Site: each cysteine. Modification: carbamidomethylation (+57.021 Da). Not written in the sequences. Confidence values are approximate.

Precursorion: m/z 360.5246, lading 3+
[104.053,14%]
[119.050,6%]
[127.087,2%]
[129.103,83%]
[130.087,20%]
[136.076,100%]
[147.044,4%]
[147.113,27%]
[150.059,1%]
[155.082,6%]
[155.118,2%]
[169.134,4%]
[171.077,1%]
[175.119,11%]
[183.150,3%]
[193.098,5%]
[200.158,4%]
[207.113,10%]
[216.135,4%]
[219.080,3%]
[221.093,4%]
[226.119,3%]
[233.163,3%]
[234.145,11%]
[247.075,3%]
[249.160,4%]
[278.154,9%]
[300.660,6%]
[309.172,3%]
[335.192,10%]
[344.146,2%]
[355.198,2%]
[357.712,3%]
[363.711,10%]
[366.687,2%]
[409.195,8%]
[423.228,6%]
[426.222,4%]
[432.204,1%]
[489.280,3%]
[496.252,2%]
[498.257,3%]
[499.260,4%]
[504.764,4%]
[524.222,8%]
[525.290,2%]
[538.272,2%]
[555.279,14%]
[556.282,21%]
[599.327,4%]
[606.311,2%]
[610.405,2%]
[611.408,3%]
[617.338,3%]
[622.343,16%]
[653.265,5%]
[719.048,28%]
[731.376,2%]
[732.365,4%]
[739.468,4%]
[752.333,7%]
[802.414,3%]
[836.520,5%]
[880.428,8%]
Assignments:
- immonium M, 104.053
- y1-18, 129.103
- y1-17, 130.087
- y1, 147.113
- y2, 278.154
- int(VED), 344.146
- y3, 409.195
- y7-17^2+, 432.204
- y8-17^2+, 496.252
- y8^2+, 504.764
- y4, 524.222
- y5, 653.265
- y6, 752.333
- b7, 802.414
- y7, 880.428
Proposed sequence: AKKVEDMMK - near certain, 99%
Modifications: none | Chemical formula: C45H82N12O14S2 | Mass error: +0.4 ppm | Bonds covered: 8 of 8 | Protein: Elongation factor 2 (Eef2, P58252) | Location: 250-258 | Protein's organism: Mus musculus | Order not fixed by the main ion series: none

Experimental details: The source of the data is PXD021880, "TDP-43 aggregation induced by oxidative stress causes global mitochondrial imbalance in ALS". Sample organism: Mus musculus. Digested with trypsin. Instrument = Q Exactive HF. Fragment peaks have been charge-reduced to 1+ wherever their charge could be determined.